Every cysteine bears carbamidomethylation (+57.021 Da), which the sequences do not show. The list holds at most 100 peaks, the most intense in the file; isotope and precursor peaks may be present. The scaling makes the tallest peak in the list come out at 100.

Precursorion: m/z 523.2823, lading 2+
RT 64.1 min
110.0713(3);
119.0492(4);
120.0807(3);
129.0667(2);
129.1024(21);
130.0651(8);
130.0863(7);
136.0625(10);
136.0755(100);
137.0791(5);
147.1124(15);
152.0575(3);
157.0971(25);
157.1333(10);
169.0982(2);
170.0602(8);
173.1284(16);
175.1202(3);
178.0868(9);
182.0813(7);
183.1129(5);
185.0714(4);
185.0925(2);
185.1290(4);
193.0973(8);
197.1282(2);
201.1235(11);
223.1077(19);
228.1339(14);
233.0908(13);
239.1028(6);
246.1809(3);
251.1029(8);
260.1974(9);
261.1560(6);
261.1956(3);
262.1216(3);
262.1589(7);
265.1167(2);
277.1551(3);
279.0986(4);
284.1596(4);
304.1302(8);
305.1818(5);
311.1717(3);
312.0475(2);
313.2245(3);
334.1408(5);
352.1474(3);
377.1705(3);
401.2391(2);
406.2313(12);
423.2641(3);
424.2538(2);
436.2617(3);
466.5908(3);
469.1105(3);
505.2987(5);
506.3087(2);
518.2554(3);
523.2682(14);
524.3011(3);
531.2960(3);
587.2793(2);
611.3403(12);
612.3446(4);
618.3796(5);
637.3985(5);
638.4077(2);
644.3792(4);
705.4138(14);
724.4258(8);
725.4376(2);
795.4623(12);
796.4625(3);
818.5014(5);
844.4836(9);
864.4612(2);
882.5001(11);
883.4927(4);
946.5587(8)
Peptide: YSAISTYLK
P(correct): 99%
Error: +0.8 ppm; Intensity explained: 53%; Bonds covered: 7 of 8; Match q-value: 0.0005; Protein match: ABC-type transporter, periplasmic component (Rmet_3518, Q1LHI6); Residues: 310-318; Cleavage: one end was not made by the enzyme
Peak annotations:
- 129.10: y1-H2O
- 130.09: y1-NH3
- 136.08: Imm-Y
- 137.08: Imm-Y iso1
- 147.11: y1
- 157.13: int(AI-CO)
- 173.13: int(IS-CO)
- 183.11: int(IS-H2O)
- 185.13: int(AI)
- 201.12: int(IS)
- 223.11: a2
- 233.09: b2-H2O
- 251.10: b2
- 260.20: y2
- 265.12: int(TY)
- 277.16: int(YL)
- 304.13: b3-H2O
- 406.23: y3-NH3
- 423.26: y3
- 611.34: y5
- 612.34: y5 iso1
- 724.43: y6
- 795.46: y7
- 796.46: y7 iso1
- 882.50: y8

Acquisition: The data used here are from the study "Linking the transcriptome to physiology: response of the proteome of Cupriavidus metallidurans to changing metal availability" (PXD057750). The origin of the sample is Cupriavidus metallidurans CH34. The sample: medium: Tris-buffered mineral salt medium with sodium gluconate. Proteolysis was carried out with trypsin. Instrument: Orbitrap Exploris 480 (fragmentation by HCD).